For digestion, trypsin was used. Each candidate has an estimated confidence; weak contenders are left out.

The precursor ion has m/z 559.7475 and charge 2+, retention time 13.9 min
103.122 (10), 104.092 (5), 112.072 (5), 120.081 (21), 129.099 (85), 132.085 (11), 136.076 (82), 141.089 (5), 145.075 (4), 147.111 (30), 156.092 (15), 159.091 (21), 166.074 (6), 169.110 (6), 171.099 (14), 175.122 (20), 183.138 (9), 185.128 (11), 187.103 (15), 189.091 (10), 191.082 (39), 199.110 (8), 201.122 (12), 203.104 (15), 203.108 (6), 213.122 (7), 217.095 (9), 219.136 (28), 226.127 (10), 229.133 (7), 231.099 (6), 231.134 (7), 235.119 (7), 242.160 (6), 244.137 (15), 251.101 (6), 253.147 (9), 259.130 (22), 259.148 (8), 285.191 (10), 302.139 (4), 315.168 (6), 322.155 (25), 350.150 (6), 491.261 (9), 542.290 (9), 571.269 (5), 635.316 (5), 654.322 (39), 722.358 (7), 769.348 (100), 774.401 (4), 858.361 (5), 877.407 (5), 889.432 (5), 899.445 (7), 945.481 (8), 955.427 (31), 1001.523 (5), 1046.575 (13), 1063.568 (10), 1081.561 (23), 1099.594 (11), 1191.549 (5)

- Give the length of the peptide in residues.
  The peptide is 8 residues long.

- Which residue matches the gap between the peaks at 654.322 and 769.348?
  The gap is 115.026, which matches aspartate (D), residue mass 115.027.

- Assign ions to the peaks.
  769.348 -> y6, 136.076 -> Imm-Y, 654.322 -> y5, 955.427 -> y7, 322.155 -> a2, 159.091 -> Imm-W, 175.122 -> y1, 491.261 -> y4, 350.150 -> b2

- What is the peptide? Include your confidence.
  1. YWDYNTTR (confidence 0.99)

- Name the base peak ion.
  The signal at m/z 769.348 is annotated y6: the last 6 residues (DYNTTR), charge 1+.

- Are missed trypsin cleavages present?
  Missed sites: 0.